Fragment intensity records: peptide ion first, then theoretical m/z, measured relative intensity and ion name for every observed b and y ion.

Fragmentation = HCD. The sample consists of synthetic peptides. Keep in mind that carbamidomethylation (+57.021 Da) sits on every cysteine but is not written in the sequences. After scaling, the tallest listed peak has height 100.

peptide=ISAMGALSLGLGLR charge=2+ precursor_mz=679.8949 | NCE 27
m/z 175.1190 (I=5) <y1>
m/z 201.1234 (I=12) <b2>
m/z 272.1605 (I=29) <b3>
m/z 288.2030 (I=3) <y2>
m/z 345.2245 (I=12) <y3>
m/z 403.2010 (I=4) <b4>
m/z 458.3085 (I=7) <y4>
m/z 460.2224 (I=4) <b5>
m/z 515.3300 (I=36) <y5>
m/z 531.2595 (I=16) <b6>
m/z 544.3182 (I=8) <y11++>
m/z 579.8368 (I=7) <y12++>
m/z 623.3528 (I=2) <y13++>
m/z 628.4141 (I=21) <y6>
m/z 644.3436 (I=7) <b7>
m/z 715.4461 (I=74) <y7>
m/z 731.3756 (I=2) <b8>
m/z 828.5302 (I=56) <y8>
m/z 844.4597 (I=1) <b9>
m/z 899.5673 (I=25) <y9>
m/z 901.4811 (I=1) <b10>
m/z 956.5887 (I=100) <y10>
m/z 1014.5652 (I=1) <b11>
m/z 1087.6293 (I=30) <y11>
m/z 1158.6664 (I=22) <y12>
m/z 1245.6984 (I=17) <y13>

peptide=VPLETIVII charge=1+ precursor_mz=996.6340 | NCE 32
m/z 197.1284 (I=20) <b2>
m/z 245.1860 (I=4) <y2>
m/z 310.2125 (I=14) <b3>
m/z 439.2551 (I=44) <b4>
m/z 540.3028 (I=60) <b5>
m/z 653.3868 (I=100) <b6>
m/z 752.4553 (I=32) <b7>

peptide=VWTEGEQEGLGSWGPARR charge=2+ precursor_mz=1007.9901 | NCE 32
m/z 175.1190 (I=64) <y1>
m/z 286.1550 (I=37) <b2>
m/z 387.2027 (I=15) <b3>
m/z 499.3099 (I=5) <y4>
m/z 516.2453 (I=4) <b4>
m/z 528.7885 (I=21) <y10++>
m/z 556.3314 (I=10) <y5>
m/z 657.3391 (I=38) <y12++>
m/z 702.3093 (I=6) <b6>
m/z 721.8604 (I=8) <y13++>
m/z 742.4107 (I=5) <y6>
m/z 750.3711 (I=100) <y14++>
m/z 814.8924 (I=9) <y15++>
m/z 829.4427 (I=5) <y7>
m/z 830.3679 (I=4) <b7>
m/z 865.4163 (I=22) <y16++>
m/z 886.4642 (I=10) <y8>
m/z 958.4559 (I=19) <y17++>
m/z 959.4105 (I=7) <b8>
m/z 1056.5697 (I=27) <y10>
m/z 1185.6123 (I=5) <y11>
m/z 1499.7350 (I=5) <y14>
m/z 1729.8252 (I=4) <y16>
m/z 1840.8613 (I=14) <b17>

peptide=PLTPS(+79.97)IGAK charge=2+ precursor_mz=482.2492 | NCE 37
m/z 147.1128 (I=49) <y1>
m/z 211.1441 (I=100) <b2>
m/z 218.1499 (I=21) <y2>
m/z 275.1714 (I=40) <y3>
m/z 312.1918 (I=27) <b3>
m/z 326.6569 (I=4) <y6++>
m/z 388.2554 (I=60) <y4>
m/z 753.3542 (I=7) <y7>

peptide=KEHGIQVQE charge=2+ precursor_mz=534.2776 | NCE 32
m/z 148.0604 (I=32) <y1>
m/z 258.1448 (I=13) <b2>
m/z 276.1190 (I=39) <y2>
m/z 347.1876 (I=79) <b6++>
m/z 375.1874 (I=12) <y3>
m/z 395.2037 (I=28) <b3>
m/z 396.7218 (I=57) <b7++>
m/z 460.7511 (I=36) <b8++>
m/z 503.2460 (I=8) <y4>
m/z 565.3093 (I=39) <b5>
m/z 693.3679 (I=100) <b6>
m/z 792.4363 (I=95) <b7>
m/z 920.4948 (I=18) <b8>

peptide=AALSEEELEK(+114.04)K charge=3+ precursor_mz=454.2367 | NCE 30
m/z 143.0815 (I=85) <b2>
m/z 147.1128 (I=23) <y1>
m/z 256.1656 (I=19) <b3>
m/z 316.1923 (I=11) <y4++>
m/z 343.1976 (I=15) <b4>
m/z 389.2507 (I=91) <y2>
m/z 445.2349 (I=11) <y6++>
m/z 472.2402 (I=25) <b5>
m/z 509.7562 (I=10) <y7++>
m/z 518.2933 (I=96) <y3>
m/z 553.2722 (I=42) <y8++>
m/z 601.2828 (I=11) <b6>
m/z 609.8143 (I=22) <y9++>
m/z 631.3774 (I=100) <y4>
m/z 730.3254 (I=6) <b7>
m/z 760.4199 (I=61) <y5>
m/z 889.4625 (I=82) <y6>
m/z 1018.5051 (I=34) <y7>
m/z 1105.5371 (I=54) <y8>

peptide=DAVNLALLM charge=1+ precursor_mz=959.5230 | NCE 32
m/z 187.0713 (I=33) <b2>
m/z 263.1424 (I=9) <y2>
m/z 286.1397 (I=55) <b3>
m/z 400.1827 (I=68) <b4>
m/z 513.2667 (I=100) <b5>
m/z 584.3038 (I=95) <b6>
m/z 697.3879 (I=35) <b7>
m/z 810.4720 (I=6) <b8>